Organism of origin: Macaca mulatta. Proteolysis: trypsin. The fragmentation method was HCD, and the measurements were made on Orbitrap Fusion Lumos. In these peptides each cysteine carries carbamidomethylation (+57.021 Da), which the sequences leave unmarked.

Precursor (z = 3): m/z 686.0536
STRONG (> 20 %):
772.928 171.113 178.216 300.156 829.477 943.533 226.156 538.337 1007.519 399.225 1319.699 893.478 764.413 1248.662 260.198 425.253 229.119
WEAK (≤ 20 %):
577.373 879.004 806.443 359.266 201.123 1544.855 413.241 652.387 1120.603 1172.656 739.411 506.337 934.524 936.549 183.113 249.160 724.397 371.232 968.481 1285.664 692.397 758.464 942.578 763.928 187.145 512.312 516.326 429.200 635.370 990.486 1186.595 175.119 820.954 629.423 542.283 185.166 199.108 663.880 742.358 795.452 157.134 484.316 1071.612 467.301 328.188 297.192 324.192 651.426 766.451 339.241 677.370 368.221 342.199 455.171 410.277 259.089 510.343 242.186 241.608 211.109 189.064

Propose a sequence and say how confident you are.
AVEVLPKAGALNSNDAFVLK (99%)

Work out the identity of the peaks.
260.198 = y2 +LK | 359.266 = y3 +V | 506.337 = y4 +F | 577.373 = y5 +A | 692.397 = y6 +D | 806.443 = y7 +N | 893.478 = y8 +S | 1007.519 = y9 +N | 1120.603 = y10 +L | 1248.662 = y12 +GA | 1319.699 = y13 +A | 724.397 = y14²⁺ +K | 1544.855 = y15 +P | 772.928 = y15²⁺ | 829.477 = y16²⁺ +L | 879.004 = y17²⁺ +V | 943.533 = y18²⁺ +E | 171.113 = b2 +AV | 300.156 = b3 +E | 399.225 = b4 +V | 512.312 = b5 +L | 936.549 = b10 | 242.186 = y2-H2O | 990.486 = y9-NH3 | 763.928 = y15-H2O²⁺ | 764.413 = y15-NH3²⁺ | 820.954 = y16-NH3²⁺ | 934.524 = y18-H2O²⁺ | 371.232 = a4 | 484.316 = a5 | 201.123 = int(VE-CO) | 211.109 = int(VE-H2O) | 226.156 = int(PK) | 229.119 = int(VE) | 297.192 = int(PKA) | 328.188 = int(VEV) | 339.241 = int(LPK) | 410.277 = int(LPKA) | 425.253 = int(PKAGA) | 538.337 = int(PKAGAL)

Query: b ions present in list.
b2, b3, b4, b5 and b10.

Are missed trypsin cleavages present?
The chain stayed uncut after K7, which makes 1.